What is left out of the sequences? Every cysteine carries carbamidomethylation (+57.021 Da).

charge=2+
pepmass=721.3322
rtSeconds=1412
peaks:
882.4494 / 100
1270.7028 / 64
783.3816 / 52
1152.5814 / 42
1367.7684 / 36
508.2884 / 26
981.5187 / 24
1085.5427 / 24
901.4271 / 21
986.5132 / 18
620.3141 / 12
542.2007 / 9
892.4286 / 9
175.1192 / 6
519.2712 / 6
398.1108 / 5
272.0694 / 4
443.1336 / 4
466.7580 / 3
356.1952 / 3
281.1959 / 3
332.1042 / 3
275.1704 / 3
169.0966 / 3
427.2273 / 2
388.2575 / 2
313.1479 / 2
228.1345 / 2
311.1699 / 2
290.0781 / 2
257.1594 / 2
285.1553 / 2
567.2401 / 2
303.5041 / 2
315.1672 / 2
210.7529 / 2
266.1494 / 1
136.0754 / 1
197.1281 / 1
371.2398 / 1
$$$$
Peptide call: ECGNVVYTNVMR (99%)
Modified residues: only the fixed ones
Molecular formula: C59H96N18O20S2
Precursor mass error: +0.6 ppm
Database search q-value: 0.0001
Protein's organism: Chlamydomonas reinhardtii
Measured neutral mass: 1440.650 Da
Residues the ladder does not order: E1-C2, G3-N4, N9-M11
Marked peaks: 175.1192 y(1) +R, 519.2712 y(4) +NVM, 620.3141 y(5) +T, 783.3816 y(6) +Y, 882.4494 y(7) +V, 981.5187 y(8) +V, 1152.5814 y(10) +GN, 290.0781 b(2) +EC, 272.0694 b(2)-H2O, 443.1336 b(4)-H2O, 542.2007 b(5)-H2O, 315.1672 internal TNV, 332.1042 internal CGN, 136.0754 imm. Y

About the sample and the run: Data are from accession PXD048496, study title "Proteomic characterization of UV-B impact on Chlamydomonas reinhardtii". Sample species: Chlamydomonas reinhardtii. Experimental condition: material: cells, membrane-enriched pellet; treatment: control (UV-B blocked); time: 16 h; medium: High Salt Medium. The proteins had been digested by trypsin. The instrument in this experiment was Q Exactive HF.